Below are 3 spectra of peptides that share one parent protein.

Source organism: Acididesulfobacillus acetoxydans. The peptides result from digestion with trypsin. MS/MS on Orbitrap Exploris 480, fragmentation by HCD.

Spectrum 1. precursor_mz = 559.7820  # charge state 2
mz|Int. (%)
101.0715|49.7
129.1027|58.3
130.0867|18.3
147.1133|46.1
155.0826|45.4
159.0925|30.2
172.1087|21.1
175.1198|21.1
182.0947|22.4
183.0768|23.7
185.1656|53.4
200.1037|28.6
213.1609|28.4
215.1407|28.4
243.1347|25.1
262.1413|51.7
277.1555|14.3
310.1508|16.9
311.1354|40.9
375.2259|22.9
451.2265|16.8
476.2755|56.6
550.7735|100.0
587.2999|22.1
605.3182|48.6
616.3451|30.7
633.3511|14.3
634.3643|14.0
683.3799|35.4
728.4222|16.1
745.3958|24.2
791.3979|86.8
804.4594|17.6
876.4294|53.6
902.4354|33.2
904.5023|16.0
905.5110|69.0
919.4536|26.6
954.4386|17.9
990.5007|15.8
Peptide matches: {"QAQWETLDK": 0.99}
Matched peaks:
550.77  precursor-18^2
791.40  y6
129.10  y1-18
476.28  y4
262.14  y2
101.07  a1
605.32  y5
147.11  y1
311.14  b3-17
902.44  y7-17
159.09  immonium W
200.10  b2
215.14  int. TL
919.45  y7
183.08  b2-17
375.23  y3
182.09  b2-18
587.30  y5-18
172.11  a2
130.09  y1-17
954.44  b8-18
310.15  b3-18
451.23  y7-18^2
990.50  y8

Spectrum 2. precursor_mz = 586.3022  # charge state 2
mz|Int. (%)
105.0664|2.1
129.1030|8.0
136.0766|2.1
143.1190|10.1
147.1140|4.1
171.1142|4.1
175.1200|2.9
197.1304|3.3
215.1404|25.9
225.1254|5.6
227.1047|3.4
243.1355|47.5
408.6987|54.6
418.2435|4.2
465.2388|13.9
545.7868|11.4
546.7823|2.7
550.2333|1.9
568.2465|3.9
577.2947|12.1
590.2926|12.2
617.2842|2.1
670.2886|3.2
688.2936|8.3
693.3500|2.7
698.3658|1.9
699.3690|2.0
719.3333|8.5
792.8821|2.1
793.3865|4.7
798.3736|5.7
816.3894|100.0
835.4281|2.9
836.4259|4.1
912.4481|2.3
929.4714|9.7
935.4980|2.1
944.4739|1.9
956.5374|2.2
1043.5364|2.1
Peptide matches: {"ELLPEGDRDK": 0.99}
Matched peaks:
816.39  y7
408.70  y7^2
243.14  b2
215.14  a2
465.24  y8^2
590.29  y5
577.29  precursor-18^2
929.47  y8
719.33  y6
129.10  y1-18
798.37  y7-18
225.13  b2-18
418.24  y3
147.11  y1
227.10  int. PE
912.45  y8-17

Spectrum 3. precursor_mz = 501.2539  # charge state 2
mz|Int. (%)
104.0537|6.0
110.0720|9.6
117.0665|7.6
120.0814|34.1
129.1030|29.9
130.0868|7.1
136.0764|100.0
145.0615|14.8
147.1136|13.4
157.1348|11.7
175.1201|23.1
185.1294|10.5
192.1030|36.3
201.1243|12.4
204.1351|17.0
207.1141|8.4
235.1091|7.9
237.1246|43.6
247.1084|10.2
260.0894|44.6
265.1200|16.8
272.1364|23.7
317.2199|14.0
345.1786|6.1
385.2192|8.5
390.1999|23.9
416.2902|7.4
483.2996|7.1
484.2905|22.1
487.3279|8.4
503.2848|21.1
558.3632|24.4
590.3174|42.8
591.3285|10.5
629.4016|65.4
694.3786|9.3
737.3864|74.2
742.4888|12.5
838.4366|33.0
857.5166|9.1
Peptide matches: {"YTFSLGEGK": 0.99}
Matched peaks:
136.08  immonium Y
737.39  y7
237.12  a2
590.32  y6
120.08  immonium F
838.44  y8
129.10  y1-18
390.20  y4
503.28  y5
204.14  y2
265.12  b2
147.11  y1
201.12  int. SL
247.11  b2-18
207.11  int. FS-28
235.11  int. FS
130.09  y1-17
Probably co-isolated: SGDIAAAVGLK (2+, m/z 501.29): b2 145.06, b3 260.09, y3 317.22, y4 416.29, y5 487.33, y6 558.36, y7 629.40, y8 742.49, y9 857.52

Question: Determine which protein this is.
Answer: Nuclease SbcCD subunit C (DEACI_0396, A0A8S0VVR2).

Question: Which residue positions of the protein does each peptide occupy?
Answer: YTFSLGEGK (78-86), ELLPEGDRDK (675-684), QAQWETLDK (1019-1027).

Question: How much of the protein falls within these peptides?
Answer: The protein has 1204 residues and they cover 28 of them (2%).